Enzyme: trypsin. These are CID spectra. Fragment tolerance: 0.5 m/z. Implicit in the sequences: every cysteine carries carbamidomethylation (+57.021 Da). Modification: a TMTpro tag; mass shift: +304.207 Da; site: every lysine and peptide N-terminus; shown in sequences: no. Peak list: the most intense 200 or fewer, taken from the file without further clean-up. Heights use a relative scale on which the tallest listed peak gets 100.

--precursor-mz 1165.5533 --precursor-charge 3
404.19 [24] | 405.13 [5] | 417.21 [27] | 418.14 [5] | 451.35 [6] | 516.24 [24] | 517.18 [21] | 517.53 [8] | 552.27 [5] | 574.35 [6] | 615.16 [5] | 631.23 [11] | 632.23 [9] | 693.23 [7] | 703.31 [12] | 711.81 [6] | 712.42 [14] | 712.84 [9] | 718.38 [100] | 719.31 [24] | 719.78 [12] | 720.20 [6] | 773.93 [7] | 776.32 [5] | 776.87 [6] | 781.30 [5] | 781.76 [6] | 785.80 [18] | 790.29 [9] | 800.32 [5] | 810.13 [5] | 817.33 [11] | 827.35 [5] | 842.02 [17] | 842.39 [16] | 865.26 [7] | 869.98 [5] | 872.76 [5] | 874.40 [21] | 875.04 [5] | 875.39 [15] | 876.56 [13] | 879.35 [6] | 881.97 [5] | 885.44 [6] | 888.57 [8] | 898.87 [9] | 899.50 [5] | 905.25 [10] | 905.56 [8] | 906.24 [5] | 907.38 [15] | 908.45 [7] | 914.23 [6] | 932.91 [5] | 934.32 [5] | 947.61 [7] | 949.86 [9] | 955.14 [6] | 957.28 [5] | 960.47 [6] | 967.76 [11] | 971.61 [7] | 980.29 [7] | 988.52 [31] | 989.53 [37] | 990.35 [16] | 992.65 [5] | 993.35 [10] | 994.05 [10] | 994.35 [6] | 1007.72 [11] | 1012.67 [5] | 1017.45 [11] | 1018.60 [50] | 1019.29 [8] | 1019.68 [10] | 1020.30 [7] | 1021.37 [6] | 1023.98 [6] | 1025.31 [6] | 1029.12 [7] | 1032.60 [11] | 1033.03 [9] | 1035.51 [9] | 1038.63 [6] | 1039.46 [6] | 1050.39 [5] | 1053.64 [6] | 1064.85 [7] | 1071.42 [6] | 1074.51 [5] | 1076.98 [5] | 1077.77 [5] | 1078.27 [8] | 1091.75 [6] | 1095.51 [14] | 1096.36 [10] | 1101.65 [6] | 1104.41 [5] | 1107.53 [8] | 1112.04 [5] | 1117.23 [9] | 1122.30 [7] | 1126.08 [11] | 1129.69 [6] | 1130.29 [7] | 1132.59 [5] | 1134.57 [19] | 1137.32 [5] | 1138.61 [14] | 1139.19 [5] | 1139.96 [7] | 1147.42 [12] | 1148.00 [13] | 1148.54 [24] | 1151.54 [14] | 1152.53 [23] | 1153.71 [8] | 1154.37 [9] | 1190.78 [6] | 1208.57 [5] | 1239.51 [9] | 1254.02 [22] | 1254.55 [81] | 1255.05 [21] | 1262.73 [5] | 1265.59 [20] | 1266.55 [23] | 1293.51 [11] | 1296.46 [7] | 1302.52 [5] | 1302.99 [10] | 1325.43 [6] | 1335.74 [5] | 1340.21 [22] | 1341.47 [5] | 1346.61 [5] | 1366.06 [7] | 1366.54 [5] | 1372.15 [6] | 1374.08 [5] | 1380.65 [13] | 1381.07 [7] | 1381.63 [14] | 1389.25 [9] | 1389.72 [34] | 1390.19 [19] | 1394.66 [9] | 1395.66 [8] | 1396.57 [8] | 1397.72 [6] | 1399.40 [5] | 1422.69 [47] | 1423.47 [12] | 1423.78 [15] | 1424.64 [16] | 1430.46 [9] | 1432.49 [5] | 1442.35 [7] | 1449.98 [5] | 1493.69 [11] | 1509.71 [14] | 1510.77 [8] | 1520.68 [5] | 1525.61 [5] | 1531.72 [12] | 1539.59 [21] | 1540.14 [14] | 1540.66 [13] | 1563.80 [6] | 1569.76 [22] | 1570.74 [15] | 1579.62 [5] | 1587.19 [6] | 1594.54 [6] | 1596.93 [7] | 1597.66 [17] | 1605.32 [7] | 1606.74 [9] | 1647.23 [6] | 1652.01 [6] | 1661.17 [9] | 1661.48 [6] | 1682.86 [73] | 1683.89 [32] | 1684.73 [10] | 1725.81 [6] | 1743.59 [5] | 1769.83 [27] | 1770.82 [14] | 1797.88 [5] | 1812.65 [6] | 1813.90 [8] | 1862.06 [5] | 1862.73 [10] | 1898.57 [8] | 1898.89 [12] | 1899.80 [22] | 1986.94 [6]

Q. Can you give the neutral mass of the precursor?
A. 3493.638 Da = 3 × (m/z − 1.00728).

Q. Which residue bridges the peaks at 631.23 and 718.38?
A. The distance between the peaks is 87.15, which fits the residue mass of serine (S), 87.03.

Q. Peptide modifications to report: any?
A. Yes, as follows: oxidation on M8.

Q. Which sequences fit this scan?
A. VIGESDIM(+15.99)QEFLSESDENYNGVSDVELR (high, 99%)

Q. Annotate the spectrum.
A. 417.21 -> y3; 516.24 -> y4; 631.23 -> y5; 718.38 -> y6; 817.33 -> y7; 874.40 -> y8; 988.52 -> y9; 1151.54 -> y10; 1265.59 -> y11; 1394.66 -> y12; 1509.71 -> y13; 1725.81 -> y15; 907.38 -> y16++; 1101.65 -> y19++; 1239.51 -> y21++; 1396.57 -> y24++; 404.19 -> b1; 574.35 -> b3; 905.56 -> b6; 1018.60 -> b7; 1422.69 -> b10; 1569.76 -> b11; 1682.86 -> b12; 1769.83 -> b13; 1898.89 -> b14; 949.86 -> b14++; 1254.55 -> b19++; 1389.25 -> b22++; 1539.59 -> b25++; 405.13 -> b1 isotope; 418.14 -> y3 isotope; 719.31 -> y6 isotope; 1395.66 -> y12 isotope; 1510.77 -> y13 isotope; 1570.74 -> b11 isotope; 1683.89 -> b12 isotope; 1770.82 -> b13 isotope

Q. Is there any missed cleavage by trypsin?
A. None present.

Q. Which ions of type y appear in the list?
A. y3, y4, y5, y6, y7, y8, y9, y10, y11, y12, y13, y15, y16, y19, y21 and y24.